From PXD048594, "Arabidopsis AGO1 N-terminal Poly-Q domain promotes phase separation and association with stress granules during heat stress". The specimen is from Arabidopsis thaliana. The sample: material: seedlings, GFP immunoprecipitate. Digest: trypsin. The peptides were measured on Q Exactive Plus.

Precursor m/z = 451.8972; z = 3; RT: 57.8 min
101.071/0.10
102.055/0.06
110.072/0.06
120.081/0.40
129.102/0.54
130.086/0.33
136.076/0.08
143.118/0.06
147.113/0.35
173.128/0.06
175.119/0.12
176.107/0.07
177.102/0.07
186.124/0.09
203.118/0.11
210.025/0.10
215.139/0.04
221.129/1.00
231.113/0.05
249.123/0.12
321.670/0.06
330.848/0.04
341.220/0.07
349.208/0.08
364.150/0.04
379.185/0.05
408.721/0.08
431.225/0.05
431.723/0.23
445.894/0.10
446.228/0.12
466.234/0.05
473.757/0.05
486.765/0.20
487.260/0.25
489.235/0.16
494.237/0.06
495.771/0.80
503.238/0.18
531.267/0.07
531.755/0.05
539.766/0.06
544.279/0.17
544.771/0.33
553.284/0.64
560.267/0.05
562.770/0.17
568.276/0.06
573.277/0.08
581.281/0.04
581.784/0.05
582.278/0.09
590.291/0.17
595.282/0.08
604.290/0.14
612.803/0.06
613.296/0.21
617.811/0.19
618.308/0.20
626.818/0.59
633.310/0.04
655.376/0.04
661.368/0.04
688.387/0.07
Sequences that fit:
1) TFDVRDRDTTK - 0.99
Mods: none | Molecular formula: C56H92N18O21 | Calculated monoisotopic mass: 1352.6684 Da | Matched intensity: 69% | Source protein: Oleosin 5 (At3g01570, Q9SS98) | Species: Arabidopsis thaliana
What each peak is: 147.113 y_1, 349.208 y_3, 495.771 y_8(2+), 330.848 y_8(3+), 553.284 y_9(2+), 626.818 y_10(2+), 249.123 b_2, 364.150 b_3, 503.238 b_8(2+), 604.290 b_10(2+), 129.102 y_1-18, 130.086 y_1-17, 446.228 y_4-18, 486.765 y_8-18(2+), 487.260 y_8-17(2+), 544.279 y_9-18(2+), 544.771 y_9-17(2+), 617.811 y_10-18(2+), 618.308 y_10-17(2+), 231.113 b_2-18, 494.237 b_8-18(2+), 595.282 b_10-18(2+), 221.129 a_2, 445.894 p-18(3+), 120.081 F immonium